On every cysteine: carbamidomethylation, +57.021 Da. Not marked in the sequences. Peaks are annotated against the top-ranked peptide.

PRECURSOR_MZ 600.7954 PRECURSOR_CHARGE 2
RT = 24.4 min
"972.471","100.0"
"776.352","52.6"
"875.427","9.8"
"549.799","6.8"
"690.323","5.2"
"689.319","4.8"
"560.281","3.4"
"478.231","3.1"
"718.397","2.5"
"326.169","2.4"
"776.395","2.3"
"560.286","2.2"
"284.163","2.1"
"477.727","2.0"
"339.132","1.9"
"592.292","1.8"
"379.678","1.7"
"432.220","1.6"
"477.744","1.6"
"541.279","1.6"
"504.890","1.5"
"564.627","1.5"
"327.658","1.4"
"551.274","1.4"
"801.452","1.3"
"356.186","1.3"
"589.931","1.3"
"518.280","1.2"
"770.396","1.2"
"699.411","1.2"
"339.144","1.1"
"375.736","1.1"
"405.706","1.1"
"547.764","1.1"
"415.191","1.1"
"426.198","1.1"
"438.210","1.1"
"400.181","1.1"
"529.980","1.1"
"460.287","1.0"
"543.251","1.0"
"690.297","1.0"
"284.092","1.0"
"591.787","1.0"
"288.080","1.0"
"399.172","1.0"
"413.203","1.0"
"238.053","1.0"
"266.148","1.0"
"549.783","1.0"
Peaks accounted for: {"y(3)": 432.22, "y(4)": 560.28, "y(5)": 689.32, "y(6)": 776.35, "y(7)": 875.43, "y(7) 2+": 438.21, "y(8)": 972.47, "b(3)": 326.17, "y(3)-NH3": 415.19, "y(4)-NH3": 543.25, "y(6)-H2O 2+": 379.68, "y(8)-H2O 2+": 477.73, "y(8)-NH3 2+": 478.23, "precursor-H2O 2+": 591.79, "precursor-NH3 2+": 592.29, "PVSE internal": 413.20}
Possible sequences: {"DLPVSEQQER": "firm"}
Chemical formula: C49H81N15O20
Share of listed intensity explained: 77%
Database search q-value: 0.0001
From protein: 26S proteasome non-ATPase regulatory subunit 13 (PSMD13, Q9UNM6)
Protein's organism: Homo sapiens
Precursor neutral mass: 1199.576 Da

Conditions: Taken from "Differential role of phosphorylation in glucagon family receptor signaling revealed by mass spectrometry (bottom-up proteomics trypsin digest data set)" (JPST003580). Organism of origin: Homo sapiens. Recorded for this sample: strain: FreeStyle 293-F; material: cells; treatment: GIP (1-42); dose: 1 µM; time: 10 min. Enzymatic digestion was performed using trypsin.